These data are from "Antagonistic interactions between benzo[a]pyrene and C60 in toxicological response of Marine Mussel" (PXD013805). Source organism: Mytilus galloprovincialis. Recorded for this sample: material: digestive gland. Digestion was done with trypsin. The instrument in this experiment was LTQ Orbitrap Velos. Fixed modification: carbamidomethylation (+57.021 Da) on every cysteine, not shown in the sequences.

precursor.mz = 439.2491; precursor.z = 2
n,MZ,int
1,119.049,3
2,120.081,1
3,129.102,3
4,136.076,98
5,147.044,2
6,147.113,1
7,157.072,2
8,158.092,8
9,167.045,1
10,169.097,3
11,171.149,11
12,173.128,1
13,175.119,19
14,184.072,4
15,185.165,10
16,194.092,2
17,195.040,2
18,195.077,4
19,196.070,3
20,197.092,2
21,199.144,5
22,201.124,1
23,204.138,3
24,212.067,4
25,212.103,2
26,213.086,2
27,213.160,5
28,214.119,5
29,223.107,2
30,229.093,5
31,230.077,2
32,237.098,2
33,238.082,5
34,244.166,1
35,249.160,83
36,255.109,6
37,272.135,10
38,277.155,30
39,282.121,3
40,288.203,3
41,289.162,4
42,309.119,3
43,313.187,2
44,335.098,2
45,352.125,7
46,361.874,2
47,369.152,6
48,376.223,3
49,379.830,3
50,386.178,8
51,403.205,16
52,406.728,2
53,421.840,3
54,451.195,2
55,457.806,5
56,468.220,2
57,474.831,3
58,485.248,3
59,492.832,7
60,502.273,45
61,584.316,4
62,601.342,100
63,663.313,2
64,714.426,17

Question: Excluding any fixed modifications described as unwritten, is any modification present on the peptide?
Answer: None to report.

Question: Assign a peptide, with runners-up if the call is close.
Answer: YLVVNNR, probability 99%

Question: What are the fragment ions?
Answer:
136.076 immonium Y
158.092 y1-NH3
171.149 int(VV-CO)
175.119 y1
185.165 int(LV-CO)
199.144 int(VV)
213.160 int(LV)
214.119 int(VN)
229.093 int(NN)
249.160 a2
272.135 y2-NH3
277.155 b2
289.162 y2
313.187 int(VVN)
376.223 b3
386.178 y3-NH3
403.205 y3
485.248 y4-NH3
502.273 y4
584.316 y5-NH3
601.342 y5
714.426 y6

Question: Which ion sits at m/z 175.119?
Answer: Ion y1 is the peak at m/z 175.119: the last residue (R), charge 1+.

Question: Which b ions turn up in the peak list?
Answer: b2 and b3.

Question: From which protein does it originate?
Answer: Uncharacterized protein (MGAL_10B068679, A0A8B6CG35), residues 84 to 90.

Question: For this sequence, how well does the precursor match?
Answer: The calculated value is m/z 439.2482, and the resulting error is +2.2 ppm.